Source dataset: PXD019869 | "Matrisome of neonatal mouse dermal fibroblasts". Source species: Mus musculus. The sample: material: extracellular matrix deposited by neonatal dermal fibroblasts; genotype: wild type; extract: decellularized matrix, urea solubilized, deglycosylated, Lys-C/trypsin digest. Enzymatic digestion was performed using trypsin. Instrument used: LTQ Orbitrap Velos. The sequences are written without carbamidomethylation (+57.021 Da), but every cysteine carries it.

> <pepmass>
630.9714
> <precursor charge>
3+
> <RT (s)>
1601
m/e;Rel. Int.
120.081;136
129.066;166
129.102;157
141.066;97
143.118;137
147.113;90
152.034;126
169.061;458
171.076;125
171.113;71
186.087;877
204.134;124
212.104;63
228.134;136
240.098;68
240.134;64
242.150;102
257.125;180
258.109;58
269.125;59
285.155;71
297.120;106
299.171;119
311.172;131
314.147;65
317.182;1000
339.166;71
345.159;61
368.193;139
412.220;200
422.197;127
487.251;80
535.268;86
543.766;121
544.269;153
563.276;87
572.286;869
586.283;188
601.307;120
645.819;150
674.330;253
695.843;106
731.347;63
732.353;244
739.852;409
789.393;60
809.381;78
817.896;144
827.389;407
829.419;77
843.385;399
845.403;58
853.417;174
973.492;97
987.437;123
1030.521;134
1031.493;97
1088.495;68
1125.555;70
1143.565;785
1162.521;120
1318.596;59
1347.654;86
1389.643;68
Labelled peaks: {"y1 +K": 147.113, "y2 +G": 204.134, "y3 +P(+15.99)": 317.182, "y8": 732.353, "y10 +P(+15.99)K": 973.492, "y10^2+": 487.251, "y11 +G": 1030.521, "y12 +P(+15.99)": 1143.565, "y12^2+": 572.286, "y13^2+ +F": 645.819, "y14 +G": 1347.654, "y14^2+": 674.330, "y15^2+ +M": 739.852, "y16^2+ +V": 789.393, "y17^2+ +G": 817.896, "y18^2+ +A": 853.417, "b2 +GQ": 186.087, "b3 +A": 257.125, "b4 +G": 314.147, "y1-H2O": 129.102, "y3-H2O": 299.171, "y12-H2O": 1125.555, "y12-H2O^2+": 563.276, "y17-NH3^2+": 809.381, "b2-NH3": 169.061, "b3-NH3": 240.098, "b4-NH3": 297.120, "b9-H2O": 843.385, "internal AG": 129.066, "internal P(+15.99)G": 171.076, "internal AGV": 228.134, "internal P(+15.99)K": 242.150, "internal AGE": 258.109, "internal GVMG": 345.159, "internal P(+15.99)GP(+15.99)K": 412.220, "immonium F": 120.081}
Peptide: GQAGVMGFP(+15.99)GP(+15.99)KGTAGEP(+15.99)GK
Confidence: 75%
Other candidates: none close
Precursor neutral mass: 1889.892 Da